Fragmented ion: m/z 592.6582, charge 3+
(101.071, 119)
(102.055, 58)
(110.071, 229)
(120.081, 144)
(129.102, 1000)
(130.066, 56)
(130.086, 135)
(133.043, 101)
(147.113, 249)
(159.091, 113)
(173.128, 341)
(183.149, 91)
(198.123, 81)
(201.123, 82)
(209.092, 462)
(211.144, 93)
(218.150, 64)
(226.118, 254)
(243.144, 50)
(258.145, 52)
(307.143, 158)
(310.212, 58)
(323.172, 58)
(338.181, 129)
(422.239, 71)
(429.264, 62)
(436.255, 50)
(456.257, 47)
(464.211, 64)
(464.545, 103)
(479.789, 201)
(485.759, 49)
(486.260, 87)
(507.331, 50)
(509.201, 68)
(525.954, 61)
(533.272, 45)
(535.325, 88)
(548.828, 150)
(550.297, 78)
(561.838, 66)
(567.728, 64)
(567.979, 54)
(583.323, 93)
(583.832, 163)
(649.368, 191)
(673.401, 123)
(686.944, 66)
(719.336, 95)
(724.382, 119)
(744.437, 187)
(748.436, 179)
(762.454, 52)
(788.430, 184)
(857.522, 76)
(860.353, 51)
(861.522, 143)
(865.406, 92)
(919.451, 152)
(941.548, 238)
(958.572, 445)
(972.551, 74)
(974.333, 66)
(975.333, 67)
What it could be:
#1 SIKTTSWDLANNKVAK: 0.99
Modified residues: none | Monoisotopic mass: 1774.9577 Da | Share of listed intensity explained: 36% | Cleavages seen: 8 of 15 | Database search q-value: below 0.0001 | Observed mass: 1774.953 Da
Marked peaks:
y1 147.113
y2 218.150
y6 673.401
y7 744.437
y8 857.522
y8^2+ 429.264
y9 972.551
y13^2+ 724.382
y14^2+ 788.430
y14^3+ 525.954
b2 201.123
b8 919.451
y1-H2O 129.102
y1-NH3 130.086
a2 173.128
internal-NNKV 456.257
Imm-W 159.091

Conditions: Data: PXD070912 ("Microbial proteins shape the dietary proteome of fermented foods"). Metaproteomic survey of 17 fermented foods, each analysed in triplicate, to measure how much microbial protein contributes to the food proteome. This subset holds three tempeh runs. For digestion, trypsin was used. Fragmentation by HCD; spectra measured on Orbitrap Exploris 480.